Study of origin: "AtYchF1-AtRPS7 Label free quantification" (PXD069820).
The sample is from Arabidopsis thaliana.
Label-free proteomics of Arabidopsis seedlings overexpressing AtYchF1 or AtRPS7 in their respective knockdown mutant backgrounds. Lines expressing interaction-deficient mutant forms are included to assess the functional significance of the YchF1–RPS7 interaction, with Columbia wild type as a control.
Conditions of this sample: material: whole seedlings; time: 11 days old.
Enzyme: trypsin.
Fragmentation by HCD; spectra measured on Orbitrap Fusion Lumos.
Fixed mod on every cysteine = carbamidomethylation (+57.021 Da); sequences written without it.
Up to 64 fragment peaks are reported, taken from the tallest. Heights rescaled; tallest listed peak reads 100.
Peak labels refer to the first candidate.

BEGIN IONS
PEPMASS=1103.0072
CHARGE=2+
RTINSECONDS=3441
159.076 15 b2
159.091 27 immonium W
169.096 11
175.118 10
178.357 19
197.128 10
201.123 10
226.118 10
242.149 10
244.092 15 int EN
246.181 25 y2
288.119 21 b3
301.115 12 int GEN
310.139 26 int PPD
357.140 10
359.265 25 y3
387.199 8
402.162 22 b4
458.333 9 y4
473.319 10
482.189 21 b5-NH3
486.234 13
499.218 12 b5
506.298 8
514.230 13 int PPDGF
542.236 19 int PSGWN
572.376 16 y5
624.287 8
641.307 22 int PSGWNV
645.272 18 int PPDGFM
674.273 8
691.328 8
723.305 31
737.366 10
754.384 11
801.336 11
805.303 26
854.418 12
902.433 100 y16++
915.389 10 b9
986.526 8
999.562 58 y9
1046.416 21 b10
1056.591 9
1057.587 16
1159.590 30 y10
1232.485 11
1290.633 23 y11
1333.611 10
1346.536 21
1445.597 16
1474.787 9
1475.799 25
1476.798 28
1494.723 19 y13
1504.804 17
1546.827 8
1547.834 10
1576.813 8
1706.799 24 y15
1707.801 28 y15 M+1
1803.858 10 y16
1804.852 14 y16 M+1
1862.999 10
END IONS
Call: TGENPPDGFMCPSGWNVLVK
Reliability: 99%
Runners-up: none close
Modified residues: only the fixed ones; Calculated mass: 2204.0031 Da; Precursor error: -1.5 ppm; Matched intensity: 59%; Backbone bonds with an ion: 12 of 19; Precursor neutral mass: 2204.000 Da; Residues the ladder does not order: T1-G2, P6-D7, G8-F9, P12-W15, V19-K20